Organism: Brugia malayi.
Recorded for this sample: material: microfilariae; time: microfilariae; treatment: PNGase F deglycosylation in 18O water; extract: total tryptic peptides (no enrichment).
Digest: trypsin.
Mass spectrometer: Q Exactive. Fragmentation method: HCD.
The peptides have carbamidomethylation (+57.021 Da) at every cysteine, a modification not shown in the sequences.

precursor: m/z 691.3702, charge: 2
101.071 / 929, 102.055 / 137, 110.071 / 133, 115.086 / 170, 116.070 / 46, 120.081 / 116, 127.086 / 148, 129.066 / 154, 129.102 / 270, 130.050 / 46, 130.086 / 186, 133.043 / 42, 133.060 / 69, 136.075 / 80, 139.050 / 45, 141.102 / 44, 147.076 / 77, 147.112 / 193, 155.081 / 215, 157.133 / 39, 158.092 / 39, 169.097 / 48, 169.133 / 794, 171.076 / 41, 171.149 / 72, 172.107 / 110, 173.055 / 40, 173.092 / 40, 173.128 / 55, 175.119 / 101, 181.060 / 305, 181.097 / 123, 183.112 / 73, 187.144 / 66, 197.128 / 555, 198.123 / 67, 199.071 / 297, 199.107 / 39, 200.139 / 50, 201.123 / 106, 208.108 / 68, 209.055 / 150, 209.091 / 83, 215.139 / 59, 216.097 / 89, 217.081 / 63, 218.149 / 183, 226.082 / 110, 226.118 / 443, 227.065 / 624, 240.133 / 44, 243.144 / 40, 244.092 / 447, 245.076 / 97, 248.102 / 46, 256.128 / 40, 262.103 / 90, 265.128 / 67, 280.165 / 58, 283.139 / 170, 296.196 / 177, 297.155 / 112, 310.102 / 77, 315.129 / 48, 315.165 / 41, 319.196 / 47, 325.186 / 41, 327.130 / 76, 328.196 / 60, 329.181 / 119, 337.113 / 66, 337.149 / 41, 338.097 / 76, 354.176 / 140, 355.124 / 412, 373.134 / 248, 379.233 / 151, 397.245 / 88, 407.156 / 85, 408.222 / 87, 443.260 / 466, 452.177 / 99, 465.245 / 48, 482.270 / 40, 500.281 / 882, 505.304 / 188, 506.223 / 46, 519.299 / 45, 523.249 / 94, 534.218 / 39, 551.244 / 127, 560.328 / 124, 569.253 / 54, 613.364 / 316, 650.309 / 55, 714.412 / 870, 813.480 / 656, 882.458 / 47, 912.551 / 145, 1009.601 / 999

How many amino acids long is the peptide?
The peptide is 13 residues long.

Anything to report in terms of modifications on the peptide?
Negative.

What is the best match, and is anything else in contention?
- EDQPVVTLGPQAK 0.99

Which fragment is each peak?
imm. Q = 101.071; a1 = 102.055; int GP-CO = 127.086; y1-H2O = 129.102; y1-NH3 = 130.086; y1 = 147.112; int GP = 155.081; int PV-CO = 169.133; int TL-CO = 187.144; int PV = 197.128; int QP-CO = 198.123; y2-H2O = 200.139; y2-NH3 = 201.123; int TL = 215.139; int DQ-CO = 216.097; a2 = 217.081; y2 = 218.149; int QP = 226.118; b2-H2O = 227.065; int DQ = 244.092; b2 = 245.076; int GPQ = 283.139; int PVV = 296.196; int PQA = 297.155; int QPV = 325.186; y3-H2O = 328.196; y3-NH3 = 329.181; int GPQA = 354.176; b3-H2O = 355.124; b3 = 373.134; int PVVT = 397.245; y4 = 443.260; b4-H2O = 452.177; y5 = 500.281; y10^2 = 505.304; b5-H2O = 551.244; y11-H2O^2 = 560.328; b5 = 569.253; y6 = 613.364; b6-H2O = 650.309; y7 = 714.412; y8 = 813.480; b8 = 882.458; y9 = 912.551; y10 = 1009.601

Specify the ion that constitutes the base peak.
At m/z 1009.601: y10, corresponding to the last 10 residues (PVVTLGPQAK), charge 1+.

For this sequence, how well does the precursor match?
The mass error is +0.7 ppm, as the calculated m/z is 691.3697.

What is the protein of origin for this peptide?
Ribosomal protein S14 (bma-rps-14, A0A1S0QIB0), residues 10 to 22.